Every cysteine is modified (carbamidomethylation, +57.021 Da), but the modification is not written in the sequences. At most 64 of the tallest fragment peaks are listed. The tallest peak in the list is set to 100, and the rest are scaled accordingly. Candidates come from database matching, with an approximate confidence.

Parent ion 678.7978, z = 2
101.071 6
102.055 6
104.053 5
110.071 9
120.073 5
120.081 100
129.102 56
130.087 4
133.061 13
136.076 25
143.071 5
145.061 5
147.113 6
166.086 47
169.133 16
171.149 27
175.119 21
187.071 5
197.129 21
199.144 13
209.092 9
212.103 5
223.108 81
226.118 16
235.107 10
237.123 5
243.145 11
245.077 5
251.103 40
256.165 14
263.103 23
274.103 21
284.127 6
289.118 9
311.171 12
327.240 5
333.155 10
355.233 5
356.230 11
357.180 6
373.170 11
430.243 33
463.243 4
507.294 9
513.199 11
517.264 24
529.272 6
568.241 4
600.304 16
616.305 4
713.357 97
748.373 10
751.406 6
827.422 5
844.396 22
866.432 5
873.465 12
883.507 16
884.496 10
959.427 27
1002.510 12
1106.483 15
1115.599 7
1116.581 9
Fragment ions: 175.119 -> y1 +R, 430.243 -> y4 +SPA, 616.305 -> y6 +AD, 713.357 -> y7 +P, 357.180 -> y7(2+), 844.396 -> y8 +M, 959.427 -> y9 +D, 1106.483 -> y10 +F, 251.103 -> b2 +SY, 513.199 -> b4 +FD, 223.108 -> a2, 187.071 -> internal AD, 235.107 -> internal FD-CO, 263.103 -> internal FD, 274.103 -> internal ADS, 284.127 -> internal PAD, 104.053 -> immonium M, 120.081 -> immonium F, 136.076 -> immonium Y
Sequences that fit:
* SYFDMPADSPAR (99%)
Mods: none
Precursor error: -0.4 ppm
Backbone bonds with an ion: 7 of 11
Precursor neutral mass: 1355.581 Da
Order taken from the database: S1-Y2, A7-D8, S9-A11

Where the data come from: Digestion was done with trypsin. Mass spectrometer Q Exactive HF, fragmentation HCD.